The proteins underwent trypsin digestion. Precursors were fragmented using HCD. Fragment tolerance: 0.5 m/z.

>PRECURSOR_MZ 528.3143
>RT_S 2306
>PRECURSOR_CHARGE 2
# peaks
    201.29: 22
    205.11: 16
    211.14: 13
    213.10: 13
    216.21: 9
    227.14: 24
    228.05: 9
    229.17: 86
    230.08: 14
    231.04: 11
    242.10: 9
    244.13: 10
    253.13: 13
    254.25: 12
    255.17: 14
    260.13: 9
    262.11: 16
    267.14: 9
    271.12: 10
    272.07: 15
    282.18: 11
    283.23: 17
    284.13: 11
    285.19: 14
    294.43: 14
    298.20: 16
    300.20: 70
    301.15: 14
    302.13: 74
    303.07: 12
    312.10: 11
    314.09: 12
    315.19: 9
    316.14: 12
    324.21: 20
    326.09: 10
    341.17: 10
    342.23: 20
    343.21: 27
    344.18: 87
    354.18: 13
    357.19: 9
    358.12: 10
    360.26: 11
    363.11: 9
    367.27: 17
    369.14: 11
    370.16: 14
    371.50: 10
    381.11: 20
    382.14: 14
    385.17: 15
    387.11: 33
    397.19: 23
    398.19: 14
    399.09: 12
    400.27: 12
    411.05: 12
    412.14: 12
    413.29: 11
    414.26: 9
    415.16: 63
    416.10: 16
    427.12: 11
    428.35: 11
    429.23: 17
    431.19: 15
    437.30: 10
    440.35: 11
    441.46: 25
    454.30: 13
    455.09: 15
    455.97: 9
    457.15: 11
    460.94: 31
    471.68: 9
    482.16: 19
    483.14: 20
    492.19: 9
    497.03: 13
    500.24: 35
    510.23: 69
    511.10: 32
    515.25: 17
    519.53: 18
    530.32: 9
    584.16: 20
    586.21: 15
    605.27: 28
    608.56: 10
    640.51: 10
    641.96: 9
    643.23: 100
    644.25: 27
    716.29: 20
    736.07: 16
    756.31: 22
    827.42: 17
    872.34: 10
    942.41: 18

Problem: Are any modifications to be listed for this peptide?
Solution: Modifications to report: none.

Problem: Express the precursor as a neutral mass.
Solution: 1054.614 Da, the result of (m/z minus 1.00728) times 2.

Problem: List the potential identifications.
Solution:
1. LDAIGAVGIAR (0.99)

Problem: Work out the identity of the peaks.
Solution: b2-H2O at 211.14 | b2 at 229.17 | a3 at 272.07 | b3-H2O at 282.18 | b3 at 300.20 | a4 at 385.17 | y5 at 515.25 | p-H2O^2 at 519.53 | y6 at 586.21 | y7 at 643.23 | y7+i at 644.25 | y8 at 756.31 | y9 at 827.42 | y10 at 942.41

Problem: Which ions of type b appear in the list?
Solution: b2 and b3.

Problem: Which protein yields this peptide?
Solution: Uncharacterized protein YpgQ (ypgQ, P54168), residues 126 to 136.

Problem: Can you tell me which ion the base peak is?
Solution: The identity of the m/z 643.23 peak is y7: the last 7 residues (GAVGIAR), charge 1+.

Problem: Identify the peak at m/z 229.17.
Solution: The peak at m/z 229.17 belongs to b2, i.e. the first 2 residues (LD), charge 1+.